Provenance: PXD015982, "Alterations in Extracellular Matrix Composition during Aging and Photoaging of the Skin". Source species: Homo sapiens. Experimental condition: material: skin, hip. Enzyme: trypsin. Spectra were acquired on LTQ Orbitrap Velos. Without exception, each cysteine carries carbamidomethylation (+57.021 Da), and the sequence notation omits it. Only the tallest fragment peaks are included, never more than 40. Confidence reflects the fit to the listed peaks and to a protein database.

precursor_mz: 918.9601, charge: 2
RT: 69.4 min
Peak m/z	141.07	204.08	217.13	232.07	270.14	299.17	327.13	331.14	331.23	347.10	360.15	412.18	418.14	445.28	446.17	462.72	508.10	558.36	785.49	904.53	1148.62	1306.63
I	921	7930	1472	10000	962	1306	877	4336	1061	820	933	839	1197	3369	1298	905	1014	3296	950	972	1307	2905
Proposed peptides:
- CAVDAATAYENILNAIK, probability 99%
Theoretical neutral mass: 1835.9087 Da
Mass error: -1.7 ppm
Bonds covered: 8 of 16
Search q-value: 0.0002
Protein match: Laminin subunit alpha-3 (LAMA3, Q16787)
Protein positions: 2171-2187
Species: Homo sapiens
Precursor neutral mass: 1835.906 Da
Peak identities: 331.23 = y3, 445.28 = y4, 558.36 = y5, 785.49 = y7, 1148.62 = y10, 232.07 = b2, 331.14 = b3, 446.17 = b4, 204.08 = a2, 299.17 = int LNA